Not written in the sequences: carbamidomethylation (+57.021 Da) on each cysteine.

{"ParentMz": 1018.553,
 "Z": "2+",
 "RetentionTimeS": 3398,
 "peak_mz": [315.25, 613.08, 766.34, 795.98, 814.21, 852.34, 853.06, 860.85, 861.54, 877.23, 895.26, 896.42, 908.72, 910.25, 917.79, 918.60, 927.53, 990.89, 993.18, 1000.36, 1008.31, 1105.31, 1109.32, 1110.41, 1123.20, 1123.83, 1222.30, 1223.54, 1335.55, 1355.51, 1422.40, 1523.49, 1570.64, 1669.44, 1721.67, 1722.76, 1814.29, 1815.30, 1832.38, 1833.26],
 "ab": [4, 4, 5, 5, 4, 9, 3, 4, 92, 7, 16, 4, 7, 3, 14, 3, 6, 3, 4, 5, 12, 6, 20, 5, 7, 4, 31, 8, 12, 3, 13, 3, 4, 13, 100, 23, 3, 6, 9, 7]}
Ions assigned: 766.34 -> y7 | 814.21 -> b8 | 852.34 -> y16-H2O 2+ | 861.54 -> y16 2+ | 877.23 -> y8-H2O | 895.26 -> y8 | 896.42 -> y8 M+1 | 910.25 -> b9-NH3 | 917.79 -> y17 2+ | 927.53 -> b9 | 1000.36 -> a10 | 1008.31 -> y9 | 1109.32 -> y10 | 1110.41 -> y10 M+1 | 1222.30 -> y11 | 1335.55 -> y12 | 1422.40 -> y13 | 1523.49 -> y14 | 1570.64 -> b15 | 1669.44 -> b16 | 1721.67 -> y16 | 1722.76 -> y16 M+1
Candidate: NSIPTTSILTIT[+27.9949]SNVVYGK (medium); else NSIPTTSILTITS[+27.9949]NVVYGK (very low)
The fragments leave the site open.
Protein match: Formate acetyltransferase (C8U37_10827, A0A2T5IKY9); Location: 584-602; Taxon: Trichococcus patagoniensis

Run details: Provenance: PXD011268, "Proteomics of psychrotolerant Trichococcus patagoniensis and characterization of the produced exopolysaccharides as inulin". Sampled organism(s): Trichococcus patagoniensis. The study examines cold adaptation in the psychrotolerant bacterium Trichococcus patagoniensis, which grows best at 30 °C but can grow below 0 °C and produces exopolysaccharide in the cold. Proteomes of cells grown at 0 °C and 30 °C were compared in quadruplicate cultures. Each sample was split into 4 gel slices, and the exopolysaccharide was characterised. Recorded for this sample: strain: DSM 18806T; material: cells; treatment: growth at 30 °C; extract: French press lysate, in-gel tryptic digest; fraction: gel slice a. Cleaved with trypsin. Instrument = LTQ Orbitrap; fragmentation = CID. Low-resolution MS/MS; allow 0.5 m/z on fragment masses.